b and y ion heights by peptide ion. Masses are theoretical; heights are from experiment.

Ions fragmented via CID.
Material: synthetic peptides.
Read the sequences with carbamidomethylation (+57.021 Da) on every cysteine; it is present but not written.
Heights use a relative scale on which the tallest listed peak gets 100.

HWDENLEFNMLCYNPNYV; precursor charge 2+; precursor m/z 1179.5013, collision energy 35
-----
m/z: 395.193; Int: 1 y3
m/z: 439.172; Int: 2 b3
m/z: 492.245; Int: 47 y4
m/z: 568.215; Int: 3 b4
m/z: 593.252; Int: 1 b9^2
m/z: 606.288; Int: 26 y5
m/z: 658.772; Int: 2 b10^2
m/z: 682.258; Int: 10 b5
m/z: 715.314; Int: 1 b11^2
m/z: 769.352; Int: 10 y6
m/z: 795.329; Int: 28 b12^2
m/z: 795.342; Int: 28 b6
m/z: 876.861; Int: 3 b13^2
m/z: 924.385; Int: 42 b7
m/z: 929.382; Int: 50 y7
m/z: 933.882; Int: 8 b14^2
m/z: 982.409; Int: 6 b15^2
m/z: 1039.430; Int: 19 b16^2
m/z: 1042.466; Int: 33 y8
m/z: 1071.453; Int: 47 b8
m/z: 1185.496; Int: 3 b9
m/z: 1287.550; Int: 30 y10
m/z: 1316.536; Int: 35 b10
m/z: 1429.620; Int: 100 b11
m/z: 1434.618; Int: 30 y11
m/z: 1563.661; Int: 16 y12
m/z: 1589.651; Int: 36 b12
m/z: 1676.745; Int: 5 y13
m/z: 1752.714; Int: 54 b13
m/z: 1790.788; Int: 2 y14
m/z: 1866.757; Int: 99 b14
m/z: 1919.830; Int: 1 y15
m/z: 1963.810; Int: 1 b15
-----

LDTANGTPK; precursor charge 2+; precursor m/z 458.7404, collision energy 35
-----
m/z: 147.113; Int: 2 y1
m/z: 229.118; Int: 40 b2
m/z: 244.166; Int: 15 y2
m/z: 330.166; Int: 10 b3
m/z: 344.685; Int: 6 y7^2
m/z: 345.213; Int: 11 y3
m/z: 401.203; Int: 11 b4
m/z: 402.198; Int: 20 y8^2
m/z: 402.235; Int: 20 y4
m/z: 515.246; Int: 5 b5
m/z: 516.278; Int: 25 y5
m/z: 572.267; Int: 5 b6
m/z: 587.315; Int: 20 y6
m/z: 673.315; Int: 5 b7
m/z: 688.362; Int: 100 y7
m/z: 770.368; Int: 1 b8
m/z: 803.389; Int: 12 y8
-----

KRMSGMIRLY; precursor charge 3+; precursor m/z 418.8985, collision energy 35
-----
m/z: 143.105; Int: 1 b2^2
m/z: 182.081; Int: 17 y1
m/z: 208.626; Int: 1 b3^2
m/z: 226.137; Int: 3 y3^2
m/z: 252.142; Int: 1 b4^2
m/z: 280.652; Int: 2 b5^2
m/z: 282.679; Int: 11 y4^2
m/z: 285.203; Int: 1 b2
m/z: 295.165; Int: 8 y2
m/z: 346.173; Int: 7 b6^2
m/z: 348.199; Int: 9 y5^2
m/z: 376.710; Int: 1 y6^2
m/z: 402.715; Int: 4 b7^2
m/z: 416.244; Int: 1 b3
m/z: 420.226; Int: 1 y7^2
m/z: 451.266; Int: 42 y3
m/z: 480.765; Int: 7 b8^2
m/z: 503.276; Int: 1 b4
m/z: 537.307; Int: 15 b9^2
m/z: 560.297; Int: 3 b5
m/z: 564.350; Int: 100 y4
m/z: 691.338; Int: 2 b6
m/z: 695.391; Int: 7 y5
m/z: 752.412; Int: 4 y6
m/z: 804.422; Int: 1 b7
m/z: 839.444; Int: 3 y7
m/z: 970.485; Int: 1 y8
-----

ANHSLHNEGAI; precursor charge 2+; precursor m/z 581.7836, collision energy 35
-----
m/z: 186.087; Int: 1 b2
m/z: 203.139; Int: 1 y2
m/z: 260.160; Int: 1 y3
m/z: 262.135; Int: 1 b5^2
m/z: 323.146; Int: 2 b3
m/z: 330.664; Int: 1 b6^2
m/z: 377.198; Int: 1 y7^2
m/z: 389.203; Int: 1 y4
m/z: 410.178; Int: 2 b4
m/z: 452.207; Int: 7 b8^2
m/z: 480.718; Int: 20 b9^2
m/z: 489.244; Int: 12 y9^2
m/z: 503.246; Int: 4 y5
m/z: 516.236; Int: 100 b10^2
m/z: 523.262; Int: 2 b5
m/z: 546.265; Int: 2 y10^2
m/z: 640.305; Int: 4 y6
m/z: 660.321; Int: 6 b6
m/z: 753.389; Int: 3 y7
m/z: 774.364; Int: 4 b7
m/z: 840.421; Int: 7 y8
m/z: 903.407; Int: 3 b8
m/z: 960.428; Int: 2 b9
m/z: 977.480; Int: 2 y9
m/z: 1031.465; Int: 3 b10
m/z: 1091.523; Int: 1 y10
-----

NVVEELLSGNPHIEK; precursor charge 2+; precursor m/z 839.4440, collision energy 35
-----
m/z: 276.155; Int: 6 y2
m/z: 313.187; Int: 5 b3
m/z: 389.239; Int: 8 y3
m/z: 441.227; Int: 1 y8^2
m/z: 442.230; Int: 4 b4
m/z: 497.769; Int: 1 y9^2
m/z: 526.298; Int: 8 y4
m/z: 554.311; Int: 4 y10^2
m/z: 571.272; Int: 11 b5
m/z: 618.833; Int: 1 y11^2
m/z: 623.351; Int: 72 y5
m/z: 645.328; Int: 1 b12^2
m/z: 683.354; Int: 9 y12^2
m/z: 684.356; Int: 28 b6
m/z: 732.888; Int: 19 y13^2
m/z: 737.394; Int: 21 y6
m/z: 766.391; Int: 2 b14^2
m/z: 794.416; Int: 75 y7
m/z: 797.440; Int: 28 b7
m/z: 881.448; Int: 100 y8
m/z: 884.472; Int: 19 b8
m/z: 941.494; Int: 3 b9
m/z: 994.532; Int: 51 y9
m/z: 1055.537; Int: 16 b10
m/z: 1107.616; Int: 21 y10
m/z: 1152.589; Int: 2 b11
m/z: 1236.658; Int: 14 y11
m/z: 1289.648; Int: 15 b12
m/z: 1365.701; Int: 16 y12
m/z: 1402.733; Int: 28 b13
m/z: 1464.769; Int: 6 y13
m/z: 1531.775; Int: 10 b14
-----

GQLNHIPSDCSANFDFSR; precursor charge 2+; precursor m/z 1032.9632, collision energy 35
-----
m/z: 299.171; Int: 1 b3
m/z: 409.219; Int: 9 y3
m/z: 413.214; Int: 1 b4
m/z: 481.738; Int: 1 b9^2
m/z: 524.246; Int: 2 y4
m/z: 550.273; Int: 17 b5
m/z: 552.232; Int: 2 y9^2
m/z: 609.746; Int: 1 y10^2
m/z: 653.262; Int: 1 y11^2
m/z: 663.357; Int: 77 b6
m/z: 671.315; Int: 2 y5
m/z: 697.810; Int: 1 b13^2
m/z: 701.788; Int: 1 y12^2
m/z: 760.410; Int: 2 b7
m/z: 771.344; Int: 1 b14^2
m/z: 785.358; Int: 2 y6
m/z: 828.857; Int: 1 b15^2
m/z: 847.442; Int: 1 b8
m/z: 856.395; Int: 2 y7
m/z: 883.881; Int: 1 y15^2
m/z: 902.391; Int: 1 b16^2
m/z: 943.427; Int: 2 y8
m/z: 962.469; Int: 11 b9
m/z: 1004.453; Int: 1 y17^2
m/z: 1103.458; Int: 18 y9
m/z: 1122.500; Int: 1 b10
m/z: 1209.532; Int: 1 b11
m/z: 1218.484; Int: 1 y10
m/z: 1280.569; Int: 1 b12
m/z: 1305.516; Int: 2 y11
m/z: 1394.612; Int: 1 b13
m/z: 1402.569; Int: 100 y12
m/z: 1515.653; Int: 7 y13
m/z: 1541.680; Int: 1 b14
m/z: 1652.712; Int: 1 y14
m/z: 1656.707; Int: 3 b15
m/z: 1766.755; Int: 1 y15
m/z: 1803.776; Int: 1 b16
m/z: 1879.839; Int: 1 y16
-----

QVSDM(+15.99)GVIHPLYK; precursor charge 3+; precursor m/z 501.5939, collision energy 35
-----
m/z: 147.113; Int: 2 y1
m/z: 212.134; Int: 1 y3^2
m/z: 228.134; Int: 4 b2
m/z: 260.660; Int: 2 y4^2
m/z: 310.176; Int: 2 y2
m/z: 315.166; Int: 1 b3
m/z: 329.190; Int: 16 y5^2
m/z: 385.732; Int: 22 y6^2
m/z: 423.260; Int: 3 y3
m/z: 430.193; Int: 2 b4
m/z: 435.266; Int: 5 y7^2
m/z: 463.777; Int: 50 y8^2
m/z: 492.234; Int: 20 b9^2
m/z: 520.313; Int: 10 y4
m/z: 537.294; Int: 45 y9^2
m/z: 577.229; Int: 1 b5
m/z: 594.808; Int: 14 y10^2
m/z: 597.303; Int: 1 b11^2
m/z: 634.250; Int: 3 b6
m/z: 638.324; Int: 100 y11^2
m/z: 657.372; Int: 8 y5
m/z: 678.834; Int: 13 b12^2
m/z: 687.858; Int: 39 y12^2
m/z: 733.319; Int: 1 b7
m/z: 770.456; Int: 16 y6
m/z: 846.403; Int: 1 b8
m/z: 869.524; Int: 1 y7
m/z: 926.546; Int: 1 y8
-----

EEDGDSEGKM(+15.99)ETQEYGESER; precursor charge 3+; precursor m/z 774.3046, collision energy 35
-----
m/z: 259.092; Int: 4 b2
m/z: 289.132; Int: 1 y5^2
m/z: 304.162; Int: 2 y2
m/z: 370.664; Int: 5 y6^2
m/z: 374.119; Int: 1 b3
m/z: 391.194; Int: 21 y3
m/z: 431.141; Int: 1 b4
m/z: 435.185; Int: 1 y7^2
m/z: 474.183; Int: 1 b9^2
m/z: 499.215; Int: 7 y8^2
m/z: 520.236; Int: 15 y4
m/z: 546.168; Int: 4 b5
m/z: 547.701; Int: 1 b10^2
m/z: 549.739; Int: 8 y9^2
m/z: 577.258; Int: 100 y5
m/z: 612.222; Int: 3 b11^2
m/z: 614.260; Int: 1 y10^2
m/z: 633.200; Int: 2 b6
m/z: 662.746; Int: 6 b12^2
m/z: 687.778; Int: 3 y11^2
m/z: 740.321; Int: 90 y6
m/z: 751.825; Int: 10 y12^2
m/z: 780.336; Int: 5 y13^2
m/z: 819.264; Int: 1 b8
m/z: 844.857; Int: 20 y14^2
m/z: 869.364; Int: 60 y7
m/z: 872.828; Int: 21 b15^2
m/z: 888.373; Int: 49 y15^2
m/z: 945.887; Int: 9 y16^2
m/z: 947.359; Int: 4 b9
m/z: 965.860; Int: 6 b17^2
m/z: 997.422; Int: 30 y8
m/z: 1009.376; Int: 2 b18^2
m/z: 1031.911; Int: 56 y18^2
m/z: 1073.897; Int: 2 b19^2
m/z: 1094.394; Int: 2 b10
m/z: 1098.470; Int: 10 y9
m/z: 1223.437; Int: 2 b11
m/z: 1227.512; Int: 3 y10
m/z: 1324.484; Int: 2 b12
m/z: 1374.548; Int: 1 y11
m/z: 1452.543; Int: 1 b13
m/z: 1502.643; Int: 1 y12
m/z: 1581.586; Int: 1 b14
-----

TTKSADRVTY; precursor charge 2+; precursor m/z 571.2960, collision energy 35
-----
m/z: 182.081; Int: 3 y1
m/z: 203.103; Int: 5 b2
m/z: 245.137; Int: 1 b5^2
m/z: 283.129; Int: 11 y2
m/z: 327.166; Int: 1 y5^2
m/z: 331.198; Int: 6 b3
m/z: 380.701; Int: 5 b7^2
m/z: 382.197; Int: 2 y3
m/z: 406.201; Int: 1 y7^2
m/z: 418.230; Int: 7 b4
m/z: 430.235; Int: 7 b8^2
m/z: 470.248; Int: 100 y8^2
m/z: 480.759; Int: 30 b9^2
m/z: 520.772; Int: 17 y9^2
m/z: 538.298; Int: 23 y4
m/z: 604.294; Int: 12 b6
m/z: 653.325; Int: 12 y5
m/z: 724.362; Int: 28 y6
m/z: 760.395; Int: 4 b7
m/z: 811.394; Int: 98 y7
m/z: 859.463; Int: 14 b8
m/z: 939.489; Int: 17 y8
m/z: 960.511; Int: 2 b9
-----